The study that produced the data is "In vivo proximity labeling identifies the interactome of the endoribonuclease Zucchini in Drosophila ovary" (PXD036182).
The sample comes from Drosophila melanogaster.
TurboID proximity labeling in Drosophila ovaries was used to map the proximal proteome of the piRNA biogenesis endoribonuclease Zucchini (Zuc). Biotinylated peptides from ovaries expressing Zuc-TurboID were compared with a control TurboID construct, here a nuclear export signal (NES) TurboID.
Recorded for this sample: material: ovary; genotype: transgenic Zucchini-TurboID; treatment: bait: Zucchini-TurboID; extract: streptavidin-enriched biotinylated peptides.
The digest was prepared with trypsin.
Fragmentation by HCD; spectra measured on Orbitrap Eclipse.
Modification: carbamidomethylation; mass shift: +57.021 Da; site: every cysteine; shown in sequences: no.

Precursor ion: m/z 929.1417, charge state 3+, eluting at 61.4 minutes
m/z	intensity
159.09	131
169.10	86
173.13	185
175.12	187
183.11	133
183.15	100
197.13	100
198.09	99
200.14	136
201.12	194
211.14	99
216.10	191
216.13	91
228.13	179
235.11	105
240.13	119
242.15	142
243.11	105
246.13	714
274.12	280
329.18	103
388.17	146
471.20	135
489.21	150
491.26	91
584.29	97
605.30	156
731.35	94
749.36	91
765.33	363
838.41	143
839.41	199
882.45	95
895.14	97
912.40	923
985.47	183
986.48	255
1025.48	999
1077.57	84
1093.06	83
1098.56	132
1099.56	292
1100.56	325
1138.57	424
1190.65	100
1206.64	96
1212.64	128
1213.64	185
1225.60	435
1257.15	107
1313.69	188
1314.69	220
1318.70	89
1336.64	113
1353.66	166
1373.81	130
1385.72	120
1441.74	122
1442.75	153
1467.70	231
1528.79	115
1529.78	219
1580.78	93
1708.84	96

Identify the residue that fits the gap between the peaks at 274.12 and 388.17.
gap=114.05; residue=asparagine (N); residue mass=114.04

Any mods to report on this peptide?
Modifications to report: none.

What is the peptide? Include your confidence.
{"CLNTLFSKLQINQSIIFCNSTQR": 0.99}

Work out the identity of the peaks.
1025.48 [y8], 912.40 [y7], 246.13 [a2], 1225.60 [y10], 1138.57 [y9], 765.33 [y6], 274.12 [b2], 1467.70 [y12], 201.12 [internal-SI], 216.10 [internal-NT], 175.12 [y1], 173.13 [internal-SI-CO], 228.13 [internal-LN], 1353.66 [y11], 605.30 [y5], 489.21 [b4], 388.17 [b3], 242.15 [internal-LQ], 200.14 [internal-LN-CO], 471.20 [b4-H2O], 183.11 [internal-SI-H2O], 243.11 [internal-NQ], 235.11 [internal-FS], 329.18 [internal-LNT], 198.09 [internal-NT-H2O], 584.29 [b5-H2O], 1708.84 [y14], 731.35 [b6-H2O], 1580.78 [y13], 216.13 [internal-SK], 749.36 [b6], 491.26 [y4], 1077.57 [b9]

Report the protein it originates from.
ATP-dependent RNA helicase me31b (me31B, P23128), residues 285 to 307.

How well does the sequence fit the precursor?
Calculated m/z 929.1423 implies an error of -0.7 ppm.